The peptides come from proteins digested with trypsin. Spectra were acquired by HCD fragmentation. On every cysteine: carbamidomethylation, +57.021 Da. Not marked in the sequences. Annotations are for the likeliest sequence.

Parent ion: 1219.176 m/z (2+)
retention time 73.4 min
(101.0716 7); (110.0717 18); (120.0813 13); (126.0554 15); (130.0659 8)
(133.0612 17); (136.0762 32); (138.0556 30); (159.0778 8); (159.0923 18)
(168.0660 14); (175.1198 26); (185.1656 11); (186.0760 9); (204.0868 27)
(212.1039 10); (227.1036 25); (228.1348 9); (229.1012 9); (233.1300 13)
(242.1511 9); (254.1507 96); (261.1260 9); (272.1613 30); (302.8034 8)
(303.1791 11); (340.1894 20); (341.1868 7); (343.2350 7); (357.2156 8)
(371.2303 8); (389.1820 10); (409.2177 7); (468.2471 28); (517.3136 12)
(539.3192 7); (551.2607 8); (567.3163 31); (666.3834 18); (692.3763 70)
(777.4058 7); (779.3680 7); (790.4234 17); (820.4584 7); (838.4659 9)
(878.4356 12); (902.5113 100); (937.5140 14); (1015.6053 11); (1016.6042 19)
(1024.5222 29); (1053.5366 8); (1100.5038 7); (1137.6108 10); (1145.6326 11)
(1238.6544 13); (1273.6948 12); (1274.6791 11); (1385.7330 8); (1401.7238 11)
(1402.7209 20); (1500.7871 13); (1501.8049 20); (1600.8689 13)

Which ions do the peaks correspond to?
Imm-Q 101.0716
Imm-F 120.0813
b2 159.0778
y1 175.1198
b3-H2O 254.1507
b3 272.1613
internal-PEL 340.1894
a4 343.2350
b4 371.2303
internal-PELQ 468.2471
internal-PELQV 567.3163
internal-PELQVV 666.3834
y6 692.3763
b8-H2O 820.4584
b8 838.4659
y8 902.5113
y9 1015.6053
y11 1273.6948
y12 1401.7238
y13 1500.7871

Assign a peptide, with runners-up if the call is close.
GTIVPELQVVQEEIPIPSSFVR
Estimated confidence: 99%